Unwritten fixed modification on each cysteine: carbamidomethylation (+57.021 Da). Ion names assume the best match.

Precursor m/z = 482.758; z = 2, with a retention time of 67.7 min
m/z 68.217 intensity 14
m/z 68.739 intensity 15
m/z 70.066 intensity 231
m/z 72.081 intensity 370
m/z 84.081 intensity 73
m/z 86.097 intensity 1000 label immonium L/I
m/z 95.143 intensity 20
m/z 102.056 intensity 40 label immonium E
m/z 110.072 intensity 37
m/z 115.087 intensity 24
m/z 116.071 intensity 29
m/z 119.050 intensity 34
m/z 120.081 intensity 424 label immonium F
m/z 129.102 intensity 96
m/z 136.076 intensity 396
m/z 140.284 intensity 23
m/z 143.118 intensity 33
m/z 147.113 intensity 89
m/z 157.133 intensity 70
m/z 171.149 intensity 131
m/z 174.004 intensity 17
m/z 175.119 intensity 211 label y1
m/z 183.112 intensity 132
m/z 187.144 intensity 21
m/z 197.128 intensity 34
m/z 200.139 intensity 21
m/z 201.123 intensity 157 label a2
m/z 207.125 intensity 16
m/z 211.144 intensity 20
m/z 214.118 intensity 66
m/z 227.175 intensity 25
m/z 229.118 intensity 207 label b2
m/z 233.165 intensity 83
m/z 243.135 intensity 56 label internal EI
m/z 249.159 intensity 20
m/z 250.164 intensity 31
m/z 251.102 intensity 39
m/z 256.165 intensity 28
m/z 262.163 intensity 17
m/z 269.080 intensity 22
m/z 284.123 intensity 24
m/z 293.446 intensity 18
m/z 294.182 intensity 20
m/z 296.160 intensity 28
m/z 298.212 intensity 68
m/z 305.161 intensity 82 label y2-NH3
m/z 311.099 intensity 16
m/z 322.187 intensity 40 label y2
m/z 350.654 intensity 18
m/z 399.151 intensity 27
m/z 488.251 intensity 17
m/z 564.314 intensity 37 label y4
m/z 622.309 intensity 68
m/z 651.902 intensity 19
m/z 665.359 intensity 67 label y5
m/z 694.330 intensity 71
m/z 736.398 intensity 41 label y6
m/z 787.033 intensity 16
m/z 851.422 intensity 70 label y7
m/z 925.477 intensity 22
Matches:
1. LDATEIFR (99%)
Mods: none; Theoretical neutral mass: 963.5025 Da; Explained intensity: 47%; From protein: ER-derived vesicles protein ERV14 (ERV14, P53173); Protein positions: 92-99; Termini: one end was not made by the enzyme; Order not fixed by the main ion series: E5-I6

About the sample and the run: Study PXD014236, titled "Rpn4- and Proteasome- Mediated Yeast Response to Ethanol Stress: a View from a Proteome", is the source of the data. Source species: Saccharomyces cerevisiae. Conditions of this sample: medium: YPD. Proteins were cut into peptides with trypsin. The measurements were made on Q Exactive HF.